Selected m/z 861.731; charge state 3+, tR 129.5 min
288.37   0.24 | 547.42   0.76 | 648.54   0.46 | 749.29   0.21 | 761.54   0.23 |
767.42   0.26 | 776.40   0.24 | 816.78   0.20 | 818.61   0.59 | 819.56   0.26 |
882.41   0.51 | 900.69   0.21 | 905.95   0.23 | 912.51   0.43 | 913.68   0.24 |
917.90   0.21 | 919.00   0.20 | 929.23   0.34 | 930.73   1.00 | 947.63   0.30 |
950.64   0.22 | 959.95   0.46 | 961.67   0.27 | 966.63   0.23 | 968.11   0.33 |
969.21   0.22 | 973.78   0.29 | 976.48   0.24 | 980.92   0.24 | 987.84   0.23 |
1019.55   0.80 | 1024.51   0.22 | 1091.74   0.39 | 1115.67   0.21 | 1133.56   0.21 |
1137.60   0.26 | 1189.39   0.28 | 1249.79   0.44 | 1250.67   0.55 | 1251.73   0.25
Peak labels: 288.37 y2, 547.42 y5, 648.54 y6, 761.54 y7, 818.61 y8, 947.63 y9, 767.42 b6, 882.41 b7, 1137.60 b10, 1250.67 b11, 973.78 y19-H2O++, 819.56 y8 M+1, 1251.73 b11 M+1
Candidate: M[+15.9949]DIDEFDPSAIADVTEGLTGSDLR 90%
Monoisotopic mass: 2582.1694 Da
Cleavages seen: 10 of 23
Precursor neutral mass: 2582.171 Da
Stretches of unproven order: M1-F6, P8-A10, A12-T15, G20-D22, L23-R24

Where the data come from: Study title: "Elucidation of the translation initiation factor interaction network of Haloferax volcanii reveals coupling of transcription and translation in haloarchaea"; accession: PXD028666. The sample was obtained from Haloferax volcanii. Experimental condition: material: cytoplasmic extract, nickel affinity eluate; extract: His6-tag co-affinity isolation, tryptic digest. Peptides were generated by digestion with trypsin. Spectra from LTQ Orbitrap Velos, fragmentation method CID. Low-resolution MS/MS; allow 0.5 m/z on fragment masses.